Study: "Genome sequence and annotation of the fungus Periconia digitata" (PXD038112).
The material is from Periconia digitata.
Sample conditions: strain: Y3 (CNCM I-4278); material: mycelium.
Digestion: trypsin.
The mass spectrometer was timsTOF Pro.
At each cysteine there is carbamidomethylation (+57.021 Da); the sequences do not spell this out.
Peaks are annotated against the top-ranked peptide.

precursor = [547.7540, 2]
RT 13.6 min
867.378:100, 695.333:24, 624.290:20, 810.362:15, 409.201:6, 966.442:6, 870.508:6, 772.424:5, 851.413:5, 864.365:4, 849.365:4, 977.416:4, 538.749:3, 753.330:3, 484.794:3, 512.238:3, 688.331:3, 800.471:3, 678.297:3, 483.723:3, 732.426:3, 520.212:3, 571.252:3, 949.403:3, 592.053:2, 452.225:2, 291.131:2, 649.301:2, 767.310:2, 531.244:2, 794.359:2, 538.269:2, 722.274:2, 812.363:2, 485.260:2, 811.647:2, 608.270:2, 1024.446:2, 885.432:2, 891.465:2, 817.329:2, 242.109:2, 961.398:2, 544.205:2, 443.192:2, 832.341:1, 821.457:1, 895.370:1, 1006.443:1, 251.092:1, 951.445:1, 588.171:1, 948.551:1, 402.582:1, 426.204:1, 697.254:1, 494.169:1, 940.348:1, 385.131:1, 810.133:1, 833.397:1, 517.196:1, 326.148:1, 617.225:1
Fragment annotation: y3 +FDK at 409.201; y5 +SQ at 624.290; y6 +A at 695.333; y7 +D at 810.362; y8 +G at 867.378; y9 +V at 966.442; y9^2 at 483.723; y10^2 +G at 512.238; y6-NH3 at 678.297; y8-H2O at 849.365; y9-NH3 at 949.403; y10-NH3 at 1006.443; p-H2O^2 at 538.749
First choice: AGVGDASQFDK (99%)
PTMs: none; Formula: C46H71N13O18; Error: -9.6 ppm; Share of listed intensity explained: 64%; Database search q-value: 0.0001; Taxon: Periconia digitata; Precursor neutral mass: 1093.493 Da